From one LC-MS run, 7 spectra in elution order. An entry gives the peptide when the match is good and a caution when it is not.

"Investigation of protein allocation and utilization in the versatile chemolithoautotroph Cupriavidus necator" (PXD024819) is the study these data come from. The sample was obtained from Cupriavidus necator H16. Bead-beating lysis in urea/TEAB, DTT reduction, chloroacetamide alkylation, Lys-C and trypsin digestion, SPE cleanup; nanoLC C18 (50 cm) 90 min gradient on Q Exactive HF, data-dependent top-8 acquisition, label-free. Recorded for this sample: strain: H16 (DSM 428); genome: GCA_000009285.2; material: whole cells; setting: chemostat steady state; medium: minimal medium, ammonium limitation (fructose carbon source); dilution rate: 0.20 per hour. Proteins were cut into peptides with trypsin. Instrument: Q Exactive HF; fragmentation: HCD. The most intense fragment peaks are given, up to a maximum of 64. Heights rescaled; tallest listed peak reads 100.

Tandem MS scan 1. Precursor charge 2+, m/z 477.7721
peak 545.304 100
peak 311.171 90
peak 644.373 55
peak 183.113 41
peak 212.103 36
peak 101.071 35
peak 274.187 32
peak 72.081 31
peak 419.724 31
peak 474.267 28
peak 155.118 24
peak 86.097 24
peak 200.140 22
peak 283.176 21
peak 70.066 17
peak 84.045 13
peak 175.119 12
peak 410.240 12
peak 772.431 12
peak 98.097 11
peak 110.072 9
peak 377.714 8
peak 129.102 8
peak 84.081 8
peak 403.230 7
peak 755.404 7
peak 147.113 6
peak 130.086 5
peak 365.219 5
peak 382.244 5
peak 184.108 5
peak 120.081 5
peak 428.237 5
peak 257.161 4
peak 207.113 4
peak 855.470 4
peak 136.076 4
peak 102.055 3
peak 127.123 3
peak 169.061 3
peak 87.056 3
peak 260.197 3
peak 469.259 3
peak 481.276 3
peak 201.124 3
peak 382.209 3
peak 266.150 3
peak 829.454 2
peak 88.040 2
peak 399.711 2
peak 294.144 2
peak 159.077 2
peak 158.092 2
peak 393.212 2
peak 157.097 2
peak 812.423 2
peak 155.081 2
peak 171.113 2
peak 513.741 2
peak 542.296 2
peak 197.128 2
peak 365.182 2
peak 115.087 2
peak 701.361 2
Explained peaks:
immonium V: 72.081
immonium E-H2O: 84.045
a_1: 98.097
immonium Q: 101.071
immonium E: 102.055
a_2: 155.118
y_1-NH3: 158.092
VA internal: 171.113
y_1: 175.119
b_2: 183.113
y_2-NH3: 257.161
y_2: 274.187
a_3: 283.176
b_3-NH3: 294.144
b_3: 311.171
y_7-H2O 2+: 377.714
a_4: 382.244
b_4-NH3: 393.212
y_3: 403.230
b_4: 410.240
parent-NH3 2+: 469.259
y_4: 474.267
b_5: 481.276
y_5: 545.304
y_6: 644.373
y_7-NH3: 755.404
y_7: 772.431
y_8-NH3: 812.423
y_8: 829.454
Sequence: (+26.02)-VGQVAAEVR
Confidence: 85%
Precursor error: +0.2 ppm | Bond coverage: 8 of 8 | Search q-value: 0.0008 | Measured neutral mass: 953.530 Da | Residues the ladder does not order: none

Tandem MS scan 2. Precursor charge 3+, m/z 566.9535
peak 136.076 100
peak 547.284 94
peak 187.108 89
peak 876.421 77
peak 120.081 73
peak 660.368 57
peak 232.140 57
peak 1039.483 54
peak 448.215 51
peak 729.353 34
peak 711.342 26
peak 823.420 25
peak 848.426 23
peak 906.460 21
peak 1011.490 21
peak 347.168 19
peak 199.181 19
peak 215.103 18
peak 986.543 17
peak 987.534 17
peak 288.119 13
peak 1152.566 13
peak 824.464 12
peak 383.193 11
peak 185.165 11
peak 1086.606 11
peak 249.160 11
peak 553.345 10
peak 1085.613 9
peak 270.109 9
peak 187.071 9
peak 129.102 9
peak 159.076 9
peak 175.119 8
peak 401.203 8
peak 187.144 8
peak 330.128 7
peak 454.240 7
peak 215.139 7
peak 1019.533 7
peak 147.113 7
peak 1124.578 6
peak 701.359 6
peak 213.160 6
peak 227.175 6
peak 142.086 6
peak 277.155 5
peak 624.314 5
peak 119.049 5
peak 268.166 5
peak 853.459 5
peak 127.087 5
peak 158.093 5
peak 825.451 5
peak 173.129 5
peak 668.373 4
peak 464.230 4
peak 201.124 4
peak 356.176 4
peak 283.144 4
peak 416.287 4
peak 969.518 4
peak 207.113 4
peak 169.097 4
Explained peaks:
immonium F: 120.081
immonium Y: 136.076
y_1-NH3: 158.093
VT-CO internal: 173.129
y_1: 175.119
IV-CO internal: 185.165
DV-CO internal: 187.108
VT internal: 201.124
IV internal: 213.160
DV internal: 215.103
y_2: 232.140
YI-CO internal: 249.160
YI internal: 277.155
y_3: 347.168
b_7-H2O 2+: 356.176
y_4: 448.215
b_4: 454.240
y_5: 547.284
b_6-H2O: 624.314
y_6: 660.368
a_7: 701.359
b_7-H2O: 711.342
b_7: 729.353
a_8: 848.426
b_8: 876.421
a_9: 1011.490
b_9: 1039.483
a_10: 1124.578
b_10: 1152.566
Sequence: (+26.02)-RGDVTSSFYIVTDGR
Confidence: 45%
Measured neutral mass: 1697.839 Da

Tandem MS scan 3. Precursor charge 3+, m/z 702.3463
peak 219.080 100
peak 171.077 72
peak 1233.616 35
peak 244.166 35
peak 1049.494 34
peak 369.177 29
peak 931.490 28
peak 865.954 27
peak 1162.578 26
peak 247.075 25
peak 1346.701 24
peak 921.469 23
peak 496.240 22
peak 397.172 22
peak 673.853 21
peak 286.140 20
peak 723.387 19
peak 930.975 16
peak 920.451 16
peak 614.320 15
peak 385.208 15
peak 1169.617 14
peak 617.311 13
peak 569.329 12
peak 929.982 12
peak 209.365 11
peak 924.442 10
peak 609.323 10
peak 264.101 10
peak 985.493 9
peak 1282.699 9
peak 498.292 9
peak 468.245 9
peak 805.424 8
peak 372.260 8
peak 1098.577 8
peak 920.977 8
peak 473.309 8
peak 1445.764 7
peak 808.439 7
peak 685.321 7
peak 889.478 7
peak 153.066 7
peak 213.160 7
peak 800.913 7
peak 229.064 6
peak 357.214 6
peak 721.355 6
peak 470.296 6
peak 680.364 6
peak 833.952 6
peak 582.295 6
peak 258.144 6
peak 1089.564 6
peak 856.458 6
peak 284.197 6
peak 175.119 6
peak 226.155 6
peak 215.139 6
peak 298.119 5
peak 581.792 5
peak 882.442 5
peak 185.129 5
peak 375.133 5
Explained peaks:
LA internal: 185.129
IV internal: 213.160
a_2: 219.080
y_2-H2O: 226.155
b_2-H2O: 229.064
y_2: 244.166
b_2: 247.075
VLA internal: 284.197
N(+0.98)GI internal: 286.140
y_3: 372.260
b_3: 375.133
N(+0.98)GIV internal: 385.208
y_4: 473.309
y_10 2+: 581.792
y_10 2+ 13C: 582.295
y_11 2+: 617.311
y_12 2+: 673.853
y_13 2+: 723.387
y_7: 805.424
y_15 2+: 808.439
y_16-CH4SO 2+: 833.952
y_8-CH4SO: 856.458
y_16 2+: 865.954
y_8: 920.451
y_17-H2O 2+: 920.977
y_17-NH3 2+: 921.469
y_17 2+: 929.982
y_9-CH4SO: 985.493
y_9: 1049.494
y_10-CH4SO: 1098.577
y_10: 1162.578
y_11-CH4SO: 1169.617
y_11: 1233.616
y_12-CH4SO: 1282.699
y_12: 1346.701
y_13: 1445.764
Sequence: DMQN(+0.98)GIVLAIEDM(+15.99)NATKPK
Confidence: 90%
Formula: C88H149N23O32S2 | Precursor error: -0.5 ppm | Bond coverage: 13 of 18 | Measured neutral mass: 2104.017 Da | Residues the ladder does not order: D1-M2, G5-I6, M13-A15, P18-K19

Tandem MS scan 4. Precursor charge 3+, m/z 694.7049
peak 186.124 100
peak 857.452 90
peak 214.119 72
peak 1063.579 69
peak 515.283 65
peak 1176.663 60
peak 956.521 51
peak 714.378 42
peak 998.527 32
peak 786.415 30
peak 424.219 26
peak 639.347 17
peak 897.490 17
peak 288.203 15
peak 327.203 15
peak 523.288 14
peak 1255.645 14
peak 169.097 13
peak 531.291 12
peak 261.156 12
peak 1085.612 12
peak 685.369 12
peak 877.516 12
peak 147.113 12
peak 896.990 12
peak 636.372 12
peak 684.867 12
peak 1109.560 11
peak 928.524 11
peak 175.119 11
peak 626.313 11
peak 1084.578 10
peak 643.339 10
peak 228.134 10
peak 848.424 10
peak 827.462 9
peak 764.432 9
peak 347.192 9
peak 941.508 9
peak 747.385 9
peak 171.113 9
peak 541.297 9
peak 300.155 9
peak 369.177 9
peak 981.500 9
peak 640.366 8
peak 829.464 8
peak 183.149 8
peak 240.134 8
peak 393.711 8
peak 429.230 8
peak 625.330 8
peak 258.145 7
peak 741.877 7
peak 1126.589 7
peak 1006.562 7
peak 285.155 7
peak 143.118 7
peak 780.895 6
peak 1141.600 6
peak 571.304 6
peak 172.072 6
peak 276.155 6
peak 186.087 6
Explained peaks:
AV-CO internal: 143.118
y_1: 147.113
PA internal: 169.097
AV internal: 171.113
GN internal: 172.072
QG internal: 186.087
VQ internal: 228.134
PAA internal: 240.134
y_5 2+: 258.145
y_2: 276.155
VQG internal: 285.155
y_3: 347.192
PAAE internal: 369.177
b_6 2+: 393.711
b_7 2+: 429.230
y_5: 515.283
b_10 2+: 571.304
y_6-H2O: 625.330
y_6-NH3: 626.313
b_5: 639.347
y_6: 643.339
b_12 2+: 684.867
b_12 2+ 13C: 685.369
y_7: 714.378
b_6: 786.415
y_8: 827.462
b_7: 857.452
a_8: 928.524
y_9: 941.508
b_8: 956.521
y_10-NH3: 981.500
y_10: 998.527
b_9: 1084.578
y_11-NH3: 1109.560
y_11: 1126.589
b_10: 1141.600
b_11: 1255.645
Sequence: (+26.02)-DLREVFAVQGNLAQPAAEK
Confidence: 25%
Measured neutral mass: 2081.093 Da

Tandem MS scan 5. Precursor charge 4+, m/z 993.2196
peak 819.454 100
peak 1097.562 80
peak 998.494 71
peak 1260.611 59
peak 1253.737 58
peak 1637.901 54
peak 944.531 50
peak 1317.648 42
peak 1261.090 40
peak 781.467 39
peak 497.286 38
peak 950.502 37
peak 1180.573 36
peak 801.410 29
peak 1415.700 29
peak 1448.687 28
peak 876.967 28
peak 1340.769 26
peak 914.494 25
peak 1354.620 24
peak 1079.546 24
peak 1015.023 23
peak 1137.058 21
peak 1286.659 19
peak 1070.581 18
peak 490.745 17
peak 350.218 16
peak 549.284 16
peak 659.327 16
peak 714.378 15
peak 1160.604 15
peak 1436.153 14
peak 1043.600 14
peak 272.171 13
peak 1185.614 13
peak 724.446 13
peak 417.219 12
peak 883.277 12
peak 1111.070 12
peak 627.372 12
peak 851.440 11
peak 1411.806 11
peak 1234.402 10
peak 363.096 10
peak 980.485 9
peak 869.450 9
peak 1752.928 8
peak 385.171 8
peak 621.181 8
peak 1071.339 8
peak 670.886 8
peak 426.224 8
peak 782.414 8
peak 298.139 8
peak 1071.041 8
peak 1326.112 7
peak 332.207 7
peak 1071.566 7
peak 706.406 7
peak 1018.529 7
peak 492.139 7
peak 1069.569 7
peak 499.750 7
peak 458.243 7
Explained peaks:
y_2: 272.171
PEA internal: 298.139
b_3-H2O: 332.207
b_3: 350.218
C(+57.02)SD internal: 363.096
PEAS internal: 385.171
b_8-H2O 2+: 426.224
b_9-H2O 2+: 490.745
C(+57.02)SDE internal: 492.139
b_4: 497.286
b_9 2+: 499.750
b_10 2+: 549.284
y_11 2+: 627.372
b_12 2+: 659.327
y_12 2+: 670.886
y_13 2+: 706.406
y_6: 724.446
y_7: 781.467
b_7: 782.414
y_15 2+: 819.454
b_8-H2O: 851.440
b_8: 869.450
y_16 2+: 876.967
y_8: 944.531
y_17 2+: 950.502
b_9-H2O: 980.485
b_9: 998.494
y_18 2+: 1015.023
y_9: 1043.600
a_10: 1069.569
a_10 13C: 1070.581
y_19 2+: 1079.546
b_10: 1097.562
y_20 2+: 1137.058
y_21 2+: 1180.573
y_11: 1253.737
b_12: 1317.648
y_23 2+: 1326.112
y_12: 1340.769
y_24 2+: 1354.620
y_13: 1411.806
y_25 2+: 1436.153
b_13: 1448.687
y_15: 1637.901
y_16: 1752.928
Sequence: HLVFPSTSEVYGMC(+57.02)SDEEFDPEASPLVYGPINKPR via the M+2 peak
Confidence: 99%
Formula: C177H263N43O57S2 | Bond coverage: 24 of 34 | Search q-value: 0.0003 | Measured neutral mass: 3968.849 Da (M+2 peak) | Residues the ladder does not order: H1-V3, P5-T7, P21-E22, P25-L26, P30-K33, P34-R35

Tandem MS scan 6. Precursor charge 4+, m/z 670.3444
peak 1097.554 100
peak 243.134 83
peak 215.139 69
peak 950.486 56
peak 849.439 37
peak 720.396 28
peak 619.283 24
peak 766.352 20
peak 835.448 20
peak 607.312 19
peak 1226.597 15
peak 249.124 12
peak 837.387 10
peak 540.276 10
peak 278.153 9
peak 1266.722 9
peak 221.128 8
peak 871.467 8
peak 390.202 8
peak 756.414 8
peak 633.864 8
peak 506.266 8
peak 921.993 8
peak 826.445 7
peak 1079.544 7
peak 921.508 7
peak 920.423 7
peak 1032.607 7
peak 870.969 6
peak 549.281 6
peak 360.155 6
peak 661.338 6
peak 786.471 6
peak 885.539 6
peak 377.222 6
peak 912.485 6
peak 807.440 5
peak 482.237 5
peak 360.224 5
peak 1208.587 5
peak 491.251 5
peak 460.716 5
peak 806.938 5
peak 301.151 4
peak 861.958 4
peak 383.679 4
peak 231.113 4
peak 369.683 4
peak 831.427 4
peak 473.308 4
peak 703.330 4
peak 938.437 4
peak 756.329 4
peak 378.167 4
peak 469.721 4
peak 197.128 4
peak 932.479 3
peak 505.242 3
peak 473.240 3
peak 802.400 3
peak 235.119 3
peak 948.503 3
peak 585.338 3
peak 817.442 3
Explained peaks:
b_3: 301.151
y_3: 360.224
b_7 2+: 383.679
b_9-H2O 2+: 460.716
b_9 2+: 469.721
y_4: 473.308
b_5: 505.242
y_10 2+: 585.338
b_6: 619.283
y_11 2+: 633.864
y_14 2+: 756.414
b_7: 766.352
y_7: 786.471
y_15 2+: 806.938
y_15 2+ 13C: 807.440
y_16-H2O 2+: 826.445
y_16 2+: 835.448
b_8: 837.387
y_17-H2O 2+: 861.958
y_17 2+: 870.969
y_17 2+ 13C: 871.467
y_8: 885.539
y_18-H2O 2+: 912.485
b_9-H2O: 920.423
b_9: 938.437
y_19-NH3 2+: 948.503
y_9: 1032.607
b_24-NH3 2+: 1208.587
y_11: 1266.722
Sequence: KGN(+0.98)GFNFATAGTGSTPHFVAEILNVK
Confidence: 90%
Formula: C121H184N32O37 | Precursor error: -0.6 ppm | Bond coverage: 16 of 25 | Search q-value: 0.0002 | Measured neutral mass: 2677.348 Da | Residues the ladder does not order: K1-N3, G4-F5, G13-T15, A20-I22, N24-K26

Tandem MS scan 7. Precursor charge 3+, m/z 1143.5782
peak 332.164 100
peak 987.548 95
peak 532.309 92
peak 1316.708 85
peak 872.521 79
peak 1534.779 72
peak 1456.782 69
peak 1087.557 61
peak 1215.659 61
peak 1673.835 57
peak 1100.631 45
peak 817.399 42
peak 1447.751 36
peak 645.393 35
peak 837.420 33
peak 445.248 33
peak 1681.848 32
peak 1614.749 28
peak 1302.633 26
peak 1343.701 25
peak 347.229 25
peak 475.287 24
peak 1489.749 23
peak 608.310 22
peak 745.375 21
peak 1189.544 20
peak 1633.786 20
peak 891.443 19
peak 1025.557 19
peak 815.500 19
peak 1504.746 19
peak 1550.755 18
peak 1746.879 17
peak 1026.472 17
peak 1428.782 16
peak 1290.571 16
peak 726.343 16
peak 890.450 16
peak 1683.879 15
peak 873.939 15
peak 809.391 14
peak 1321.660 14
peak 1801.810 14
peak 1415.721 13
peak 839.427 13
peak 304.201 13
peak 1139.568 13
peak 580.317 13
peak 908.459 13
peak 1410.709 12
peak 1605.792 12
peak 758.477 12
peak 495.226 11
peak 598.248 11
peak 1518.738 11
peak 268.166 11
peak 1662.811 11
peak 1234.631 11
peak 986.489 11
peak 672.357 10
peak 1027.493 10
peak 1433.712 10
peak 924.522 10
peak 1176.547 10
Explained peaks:
b_3-CH4SO: 268.166
b_3: 332.164
y_3: 347.229
b_4: 445.248
y_5: 475.287
y_6: 532.309
a_5: 580.317
PDNAAE internal: 598.248
b_5: 608.310
y_7: 645.393
y_8: 758.477
b_8: 809.391
y_9: 815.500
b_16 2+: 817.399
y_10: 872.521
b_17 2+: 873.939
b_9-H2O: 890.450
b_9: 908.459
y_11: 987.548
y_12: 1100.631
y_13: 1215.659
y_14: 1316.708
y_29 2+: 1410.709
b_14: 1433.712
y_15: 1447.751
b_15: 1504.746
y_16: 1534.779
a_16: 1605.792
b_16: 1633.786
y_17: 1681.848
b_17: 1746.879
Sequence: M(+15.99)AILYGGSVKPDNAAELFSMTDIDGGLIGGASLK via the M+1 peak
Confidence: 99%
Formula: C150H243N37O50S2 | Bond coverage: 22 of 33 | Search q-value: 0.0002 | Measured neutral mass: 3427.713 Da (M+1 peak) | Residues the ladder does not order: M1-I3, G6-S8, K10-A14, G30-A31, S32-K34